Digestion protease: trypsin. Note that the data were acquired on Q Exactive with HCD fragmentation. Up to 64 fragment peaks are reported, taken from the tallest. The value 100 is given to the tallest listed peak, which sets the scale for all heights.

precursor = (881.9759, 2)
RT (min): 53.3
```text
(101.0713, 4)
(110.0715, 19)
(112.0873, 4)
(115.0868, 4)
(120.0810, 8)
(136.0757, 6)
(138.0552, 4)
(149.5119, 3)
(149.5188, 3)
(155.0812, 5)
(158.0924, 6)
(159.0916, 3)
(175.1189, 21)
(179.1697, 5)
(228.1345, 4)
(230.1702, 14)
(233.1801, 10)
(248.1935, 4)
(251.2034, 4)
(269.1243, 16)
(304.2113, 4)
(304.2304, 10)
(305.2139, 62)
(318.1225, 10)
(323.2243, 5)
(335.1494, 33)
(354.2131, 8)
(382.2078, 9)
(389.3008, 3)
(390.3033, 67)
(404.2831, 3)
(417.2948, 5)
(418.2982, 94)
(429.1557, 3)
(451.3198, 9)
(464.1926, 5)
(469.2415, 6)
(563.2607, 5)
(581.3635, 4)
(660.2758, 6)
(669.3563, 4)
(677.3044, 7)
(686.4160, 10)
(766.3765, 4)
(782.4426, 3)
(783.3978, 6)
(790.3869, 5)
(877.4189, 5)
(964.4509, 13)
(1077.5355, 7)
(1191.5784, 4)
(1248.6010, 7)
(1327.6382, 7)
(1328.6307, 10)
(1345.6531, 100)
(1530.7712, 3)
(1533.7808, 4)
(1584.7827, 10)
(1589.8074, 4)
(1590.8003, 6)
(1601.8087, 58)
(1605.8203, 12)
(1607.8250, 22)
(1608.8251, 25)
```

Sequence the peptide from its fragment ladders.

Charge 2+ and m/z 881.9759 put the neutral mass of the precursor at 1761.937 Da.

y ladder, starting at 19.018 for water plus a proton, read from the C-terminus:
y1 175.1189: +156.1011 = R
y2 335.1494: +160.0305 = C(+57.02)
y3 464.1926: +129.0432 = E
y4 563.2607: +99.0681 = V
y5 677.3044: +114.0437 = N
y6 790.3869: +113.0825 = L/I
y7 877.4189: +87.0320 = S
y8 964.4509: +87.0320 = S
y9 1077.5355: +113.0846 = L/I
y10 1191.5784: +114.0429 = N
y11 1248.6010: +57.0226 = G
y12 1345.6531: +97.0521 = P
Between the last y ion and the whole peptide (MH+): 417.29 = L/I with the terminal +304.21

Beginning at a proton (1.007), read the b ions from the N-terminus:
b1 418.2982: +417.2909 = L/I with the terminal +304.21
b 686.4160: +268.1178 = a gap (could be H + M, in either order)

Sequence matched: [+304.2071]-LPGNISSLNVEC[+57.0215]R (theoretical mass 1761.937 Da). The ladders do not distinguish L from I.

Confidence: high
Fragment assignments:
175.1189 → y1 +R
335.1494 → y2 +C[+57.0215]
464.1926 → y3 +E
563.2607 → y4 +V
677.3044 → y5 +N
790.3869 → y6 +L
877.4189 → y7 +S
964.4509 → y8 +S
1077.5355 → y9 +I
1191.5784 → y10 +N
1248.6010 → y11 +G
1345.6531 → y12 +P
418.2982 → b1 +[+304.2071]-L
686.4160 → b4 +PGN
158.0924 → y1-17
318.1225 → y2-17
660.2758 → y5-17
1327.6382 → y12-18
1328.6307 → y12-17
390.3033 → a1
155.0812 → internal PG
228.1345 → internal NI
269.1243 → internal PGN
382.2078 → internal PGNI
469.2415 → internal PGNIS
112.0873 → immonium R-17
305.2139 → cleaved tag